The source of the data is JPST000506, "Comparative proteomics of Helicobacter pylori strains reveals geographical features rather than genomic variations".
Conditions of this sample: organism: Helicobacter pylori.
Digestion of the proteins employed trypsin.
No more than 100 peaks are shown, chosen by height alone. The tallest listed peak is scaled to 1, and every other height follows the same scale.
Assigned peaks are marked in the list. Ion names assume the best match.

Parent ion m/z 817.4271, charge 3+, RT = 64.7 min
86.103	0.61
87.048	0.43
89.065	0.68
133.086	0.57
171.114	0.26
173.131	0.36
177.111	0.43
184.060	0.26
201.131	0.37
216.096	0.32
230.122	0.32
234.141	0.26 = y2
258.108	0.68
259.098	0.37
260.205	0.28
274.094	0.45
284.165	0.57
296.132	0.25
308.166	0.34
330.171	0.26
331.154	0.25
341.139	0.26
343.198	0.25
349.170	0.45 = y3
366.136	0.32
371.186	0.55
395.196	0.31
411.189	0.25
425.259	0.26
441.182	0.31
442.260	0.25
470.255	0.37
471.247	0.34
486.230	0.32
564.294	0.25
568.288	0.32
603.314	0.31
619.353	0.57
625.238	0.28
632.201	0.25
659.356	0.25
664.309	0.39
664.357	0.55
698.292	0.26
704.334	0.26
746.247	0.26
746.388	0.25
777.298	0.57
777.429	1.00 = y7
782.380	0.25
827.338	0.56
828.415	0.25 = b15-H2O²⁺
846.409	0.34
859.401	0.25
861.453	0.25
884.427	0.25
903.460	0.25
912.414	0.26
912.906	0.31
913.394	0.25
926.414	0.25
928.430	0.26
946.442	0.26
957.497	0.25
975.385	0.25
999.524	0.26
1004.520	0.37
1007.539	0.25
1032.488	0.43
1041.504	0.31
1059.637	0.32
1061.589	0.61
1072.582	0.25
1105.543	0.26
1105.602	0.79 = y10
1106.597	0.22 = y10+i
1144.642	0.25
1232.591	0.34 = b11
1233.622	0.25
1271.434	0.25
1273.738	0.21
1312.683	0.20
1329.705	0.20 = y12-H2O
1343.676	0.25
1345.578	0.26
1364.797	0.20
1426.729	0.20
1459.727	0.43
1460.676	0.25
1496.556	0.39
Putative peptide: SLKN[Deamidated]TTQSLEEITNIITTIDSK
Confidence: 50%
Lower-ranked matches: SLKNTTQ[Deamidated]SLEEITNIITTIDSK (20%)
Too few site-determining ions to place the modification firmly.
Measured neutral mass: 2449.259 Da